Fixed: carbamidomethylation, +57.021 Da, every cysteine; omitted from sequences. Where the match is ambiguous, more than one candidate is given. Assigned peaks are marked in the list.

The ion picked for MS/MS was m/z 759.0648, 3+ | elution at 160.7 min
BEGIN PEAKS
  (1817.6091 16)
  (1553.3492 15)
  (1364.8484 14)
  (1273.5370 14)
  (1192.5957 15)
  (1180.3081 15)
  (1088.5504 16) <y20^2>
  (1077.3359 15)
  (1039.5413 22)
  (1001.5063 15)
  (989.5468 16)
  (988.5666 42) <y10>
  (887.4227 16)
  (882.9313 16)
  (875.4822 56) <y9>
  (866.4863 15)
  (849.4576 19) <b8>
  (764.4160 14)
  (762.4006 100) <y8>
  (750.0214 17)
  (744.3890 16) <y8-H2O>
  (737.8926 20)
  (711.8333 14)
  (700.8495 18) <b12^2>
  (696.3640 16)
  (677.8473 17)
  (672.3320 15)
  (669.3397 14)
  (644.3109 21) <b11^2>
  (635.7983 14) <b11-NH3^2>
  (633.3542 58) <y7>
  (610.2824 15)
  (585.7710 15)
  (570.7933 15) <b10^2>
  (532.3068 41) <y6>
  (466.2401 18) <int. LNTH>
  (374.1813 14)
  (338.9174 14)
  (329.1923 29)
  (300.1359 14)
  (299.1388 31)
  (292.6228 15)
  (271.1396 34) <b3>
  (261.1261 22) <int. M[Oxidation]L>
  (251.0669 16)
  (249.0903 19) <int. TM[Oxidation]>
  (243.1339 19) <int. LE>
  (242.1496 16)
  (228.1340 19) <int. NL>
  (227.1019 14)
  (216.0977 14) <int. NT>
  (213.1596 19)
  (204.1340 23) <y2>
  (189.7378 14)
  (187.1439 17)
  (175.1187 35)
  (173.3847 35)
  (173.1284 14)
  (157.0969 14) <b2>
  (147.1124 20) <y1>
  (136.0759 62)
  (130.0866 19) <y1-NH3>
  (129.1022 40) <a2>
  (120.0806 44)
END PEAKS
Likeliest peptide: VGNLNTHLW[Trp->Kynurenin]TM[Oxidation]LLETGGTIGK - 90%
Formula: C99H163N27O32S
Precursor error: +2.1 ppm
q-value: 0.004
Neutral mass: 2274.173 Da

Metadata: Label-free metaproteomics of stool microbes from healthy volunteers and ulcerative colitis patients, run in parallel with 16S rRNA sequencing, to find proteins differing between the groups. A subset of samples was also enriched with a biotinylated fluorophosphonate probe to profile active serine hydrolases. The sample: organism: human gut microbiota; material: fecal microbes (stool). The protease here was trypsin. Fragment spectra were generated by HCD and measured on Orbitrap Fusion.